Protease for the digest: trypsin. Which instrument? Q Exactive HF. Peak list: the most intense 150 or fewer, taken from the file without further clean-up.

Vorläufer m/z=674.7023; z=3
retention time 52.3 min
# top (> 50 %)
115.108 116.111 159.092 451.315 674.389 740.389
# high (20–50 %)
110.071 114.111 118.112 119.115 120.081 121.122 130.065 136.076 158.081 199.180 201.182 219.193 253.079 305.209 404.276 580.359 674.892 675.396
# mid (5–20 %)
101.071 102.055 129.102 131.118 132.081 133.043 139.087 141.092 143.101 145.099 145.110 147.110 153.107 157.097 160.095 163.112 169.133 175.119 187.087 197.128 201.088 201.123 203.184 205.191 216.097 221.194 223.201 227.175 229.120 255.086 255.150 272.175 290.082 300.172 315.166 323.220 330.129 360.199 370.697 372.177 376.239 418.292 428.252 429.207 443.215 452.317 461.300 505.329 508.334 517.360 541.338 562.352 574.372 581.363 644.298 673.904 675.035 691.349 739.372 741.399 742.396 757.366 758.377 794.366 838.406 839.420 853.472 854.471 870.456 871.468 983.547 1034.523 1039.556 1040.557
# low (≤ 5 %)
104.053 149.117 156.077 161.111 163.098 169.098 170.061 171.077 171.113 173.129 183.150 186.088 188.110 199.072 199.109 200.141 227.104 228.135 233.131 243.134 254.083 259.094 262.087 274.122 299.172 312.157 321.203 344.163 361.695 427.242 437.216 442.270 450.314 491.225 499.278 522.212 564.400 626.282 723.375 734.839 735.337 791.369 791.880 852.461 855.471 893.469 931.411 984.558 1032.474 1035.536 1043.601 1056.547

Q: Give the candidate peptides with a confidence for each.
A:
1. LISQVAEEIWIC[+57.0215]EK[+304.2054] (99%)

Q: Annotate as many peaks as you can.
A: 101.07 -> immonium Q; 102.06 -> immonium E; 114.11 -> reporter ion; 115.11 -> reporter ion; 116.11 -> reporter ion; 118.11 -> reporter ion; 119.12 -> reporter ion; 121.12 -> reporter ion; 133.04 -> immonium C(cam); 159.09 -> immonium W; 160.10 -> immonium W 13C; 199.18 -> a2; 227.18 -> b2; 299.17 -> internal QVA; 315.17 -> internal SQV; 330.13 -> internal AEE; 361.70 -> y3-H2O++; 370.70 -> y3++; 372.18 -> internal EEI; 427.24 -> y4++; 428.25 -> internal ISQV; 442.27 -> b4; 443.22 -> internal AEEI; 451.32 -> y1; 452.32 -> y1 13C; 541.34 -> b5; 562.35 -> y2-H2O; 580.36 -> y2; 581.36 -> y2 13C; 723.38 -> y3-NH3; 740.39 -> y3; 741.40 -> y3 13C; 742.40 -> y3 13C2; 853.47 -> y4; 854.47 -> y4 13C; 855.47 -> y4 13C2; 870.46 -> b8; 983.55 -> b9; 984.56 -> b9 13C; 1039.56 -> y5; 1040.56 -> y5 13C